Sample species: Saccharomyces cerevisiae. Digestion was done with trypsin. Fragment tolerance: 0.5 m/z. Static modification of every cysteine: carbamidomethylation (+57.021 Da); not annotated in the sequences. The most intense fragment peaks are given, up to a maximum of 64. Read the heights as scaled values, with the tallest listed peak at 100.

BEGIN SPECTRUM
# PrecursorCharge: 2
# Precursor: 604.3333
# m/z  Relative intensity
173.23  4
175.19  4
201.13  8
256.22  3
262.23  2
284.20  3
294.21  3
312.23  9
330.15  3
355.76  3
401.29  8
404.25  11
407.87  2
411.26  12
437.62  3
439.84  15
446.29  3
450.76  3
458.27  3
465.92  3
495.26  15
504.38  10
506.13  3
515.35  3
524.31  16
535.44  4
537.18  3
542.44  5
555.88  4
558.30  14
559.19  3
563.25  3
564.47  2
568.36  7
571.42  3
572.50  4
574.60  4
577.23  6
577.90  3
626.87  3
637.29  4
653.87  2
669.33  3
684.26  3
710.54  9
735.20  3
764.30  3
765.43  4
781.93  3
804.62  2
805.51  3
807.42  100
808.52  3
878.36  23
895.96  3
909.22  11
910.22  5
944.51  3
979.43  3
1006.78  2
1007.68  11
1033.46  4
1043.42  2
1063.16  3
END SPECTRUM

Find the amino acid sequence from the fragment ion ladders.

The neutral mass is 1206.652 Da for the 2+ precursor at m/z 604.3333.

Beginning at water plus a proton (19.018), read the y ions from the C-terminus:
y1 175.19: +156.17 = R
y2 312.23: +137.04 = H
y3 411.26: +99.03 = V
y4 524.31: +113.05 = L/I
y5 710.54: +186.23 = W
y6 807.42: +96.88 = P
y7 878.36: +70.94 = A
y8 1007.68: +129.32 = E
Mass difference, last y ion to MH+: 199.98 = possibly A + E, or L/I + S, or T + V (order not shown)

The b series is read from the N-terminus and starts from a proton (1.007):
b2 201.13: +200.12 = possibly A + E, or L/I + S, or T + V (order not shown)
b3 330.15: +129.02 = E
b4 401.29: +71.14 = A
b6 684.26: +282.97 = possibly P + W (order not shown)
b 1033.46: +349.20 = possibly W + Y (order not shown)
How far from the last b ion to MH+ minus water? 156.19 = R

So far the sequence reads <gap 200.12>EAPWLVHR, with masses in place of the unread parts. L stands for leucine or isoleucine, which have the same mass.

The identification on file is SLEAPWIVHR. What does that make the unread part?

200.12: SL, 200.116 by calculation
Whole peptide: calculated 1206.651 Da, measured 1206.652.

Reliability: very strong
Interpreted peaks:
mz,ion
173.23,a2
175.19,y1
201.13,b2
294.21,y2-18
312.23,y2
330.15,b3
401.29,b4
404.25,y6^2
411.26,y3
439.84,y7^2
495.26,y8-18^2
504.38,y8^2
524.31,y4
684.26,b6
710.54,y5
807.42,y6
808.52,y6+i
878.36,y7
1007.68,y8
1033.46,b9